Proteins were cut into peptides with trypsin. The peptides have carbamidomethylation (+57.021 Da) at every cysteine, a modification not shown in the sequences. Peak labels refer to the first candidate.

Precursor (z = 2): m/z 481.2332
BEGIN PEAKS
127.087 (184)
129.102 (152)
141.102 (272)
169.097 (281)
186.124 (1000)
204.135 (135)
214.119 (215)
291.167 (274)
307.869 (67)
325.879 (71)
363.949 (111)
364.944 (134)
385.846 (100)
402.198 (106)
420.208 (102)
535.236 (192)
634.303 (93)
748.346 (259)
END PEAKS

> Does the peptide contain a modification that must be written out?
No, none to report.

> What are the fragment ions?
* 204.135 = y2+ +GK
* 291.167 = y3+ +S
* 420.208 = y4+ +E
* 535.236 = y5+ +D
* 634.303 = y6+ +V
* 748.346 = y7+ +N
* 214.119 = b2+ +NV
* 129.102 = y1-H2O+
* 402.198 = y4-H2O+
* 186.124 = a2+

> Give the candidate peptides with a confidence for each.
NVNVDESGK
Confidence: near certain, 99%

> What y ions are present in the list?
y2, y3, y4, y5, y6 and y7.

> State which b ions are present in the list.
b2.